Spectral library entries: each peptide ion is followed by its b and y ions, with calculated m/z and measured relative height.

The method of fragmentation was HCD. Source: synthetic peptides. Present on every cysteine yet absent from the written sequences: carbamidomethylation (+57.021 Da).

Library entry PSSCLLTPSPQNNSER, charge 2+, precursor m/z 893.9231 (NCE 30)
175.119 Th / 30 <y1>
185.092 Th / 30 <b2>
272.124 Th / 40 <b3>
432.155 Th / 110 <b4>
505.237 Th / 20 <y4>
545.239 Th / 130 <b5>
619.279 Th / 20 <y5>
658.323 Th / 100 <b6>
759.371 Th / 60 <b7>
844.391 Th / 110 <y7>
845.397 Th / 10 <y15++>
931.423 Th / 40 <y8>
1028.476 Th / 1000 <y9>
1129.523 Th / 410 <y10>
1242.607 Th / 210 <y11>
1355.691 Th / 50 <y12>
1515.722 Th / 20 <y13>
1602.754 Th / 10 <y14>
1689.786 Th / 10 <y15>

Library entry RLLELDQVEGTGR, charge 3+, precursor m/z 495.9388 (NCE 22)
232.140 Th / 40 <y2>
260.130 Th / 30 <y5++>
270.192 Th / 10 <b2>
309.664 Th / 80 <y6++>
313.205 Th / 20 <b5++>
333.188 Th / 40 <y3>
370.719 Th / 110 <b6++>
373.693 Th / 40 <y7++>
383.277 Th / 70 <b3>
390.210 Th / 470 <y4>
434.748 Th / 160 <b7++>
484.282 Th / 120 <b8++>
512.319 Th / 240 <b4>
519.252 Th / 1000 <y5>
548.803 Th / 30 <b9++>
618.321 Th / 300 <y6>
625.403 Th / 210 <b5>
740.430 Th / 210 <b6>
746.379 Th / 40 <y7>
861.406 Th / 20 <y8>
868.489 Th / 560 <b7>
967.557 Th / 90 <b8>

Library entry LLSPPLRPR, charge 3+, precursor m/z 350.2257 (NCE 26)
227.175 Th / 50 <b2>
319.708 Th / 30 <y5++>
368.235 Th / 210 <y6++>
411.751 Th / 1000 <y7++>
468.293 Th / 340 <y8++>
638.410 Th / 70 <y5>

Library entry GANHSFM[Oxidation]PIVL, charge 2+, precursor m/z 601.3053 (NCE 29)
132.102 Th / 40 <y1>
231.170 Th / 270 <y2>
380.168 Th / 20 <b4>
381.155 Th / 340 <b7++>
429.682 Th / 420 <b8++>
441.307 Th / 90 <y4>
467.200 Th / 20 <b5>
486.224 Th / 400 <b9++>
535.758 Th / 170 <b10++>
614.268 Th / 110 <b6>
761.304 Th / 1000 <b7>
858.356 Th / 10 <b8>
971.440 Th / 330 <b9>
1070.509 Th / 60 <b10>

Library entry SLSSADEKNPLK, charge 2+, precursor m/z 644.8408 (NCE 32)
147.113 Th / 230 <y1>
201.123 Th / 690 <b2>
260.197 Th / 40 <y2>
288.155 Th / 160 <b3>
357.250 Th / 300 <y3>
375.187 Th / 10 <b4>
422.232 Th / 50 <y7++>
446.225 Th / 20 <b5>
457.751 Th / 110 <y8++>
466.720 Th / 40 <b9++>
471.293 Th / 210 <y4>
501.267 Th / 290 <y9++>
515.246 Th / 50 <b10++>
544.783 Th / 1000 <y10++>
561.251 Th / 30 <b6>
599.388 Th / 150 <y5>
601.325 Th / 120 <y11++>
690.294 Th / 30 <b7>
728.430 Th / 210 <y6>
818.389 Th / 50 <b8>
843.457 Th / 400 <y7>
914.494 Th / 340 <y8>
932.432 Th / 290 <b9>
1001.526 Th / 440 <y9>
1088.558 Th / 980 <y10>
1142.569 Th / 70 <b11>

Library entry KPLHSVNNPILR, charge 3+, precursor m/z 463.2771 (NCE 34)
175.119 Th / 410 <y1>
226.155 Th / 30 <b2>
238.653 Th / 70 <b4++>
249.674 Th / 380 <y4++>
282.169 Th / 80 <b5++>
288.203 Th / 310 <y2>
331.703 Th / 40 <b6++>
339.239 Th / 40 <b3>
388.724 Th / 100 <b7++>
401.287 Th / 260 <y3>
445.746 Th / 60 <b8++>
476.298 Th / 110 <b4>
494.272 Th / 20 <b9++>
498.340 Th / 1000 <y4>
525.296 Th / 140 <y9++>
563.330 Th / 100 <b5>
581.838 Th / 20 <y10++>
612.383 Th / 180 <y5>
630.365 Th / 60 <y11++>
662.398 Th / 60 <b6>
726.426 Th / 270 <y6>
776.441 Th / 100 <b7>
825.494 Th / 70 <y7>
890.484 Th / 70 <b8>
912.526 Th / 140 <y8>
1049.585 Th / 30 <y9>

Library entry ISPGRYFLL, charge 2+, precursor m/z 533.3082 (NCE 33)
132.102 Th / 190 <y1>
201.123 Th / 180 <b2>
245.186 Th / 80 <y2>
411.219 Th / 30 <b7++>
433.250 Th / 490 <y7++>
476.766 Th / 30 <y8++>
555.318 Th / 20 <y4>
768.440 Th / 140 <y6>
821.430 Th / 140 <b7>
865.493 Th / 1000 <y7>
934.515 Th / 50 <b8>
952.525 Th / 270 <y8>

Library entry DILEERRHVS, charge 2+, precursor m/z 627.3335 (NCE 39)
106.050 Th / 130 <y1>
205.118 Th / 120 <y2>
229.118 Th / 890 <b2>
327.693 Th / 710 <y5++>
342.177 Th / 190 <y3>
392.215 Th / 560 <y6++>
456.749 Th / 350 <b7++>
471.245 Th / 70 <b4>
498.278 Th / 180 <y4>
513.278 Th / 160 <y8++>
525.278 Th / 340 <b8++>
569.820 Th / 1000 <y9++>
574.812 Th / 240 <b9++>
756.389 Th / 80 <b6>
912.490 Th / 180 <b7>

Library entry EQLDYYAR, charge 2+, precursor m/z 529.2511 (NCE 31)
175.119 Th / 180 <y1>
246.156 Th / 230 <y2>
258.108 Th / 190 <b2>
409.219 Th / 440 <y3>
572.283 Th / 800 <y4>
687.310 Th / 1000 <y5>
800.394 Th / 880 <y6>
928.452 Th / 20 <y7>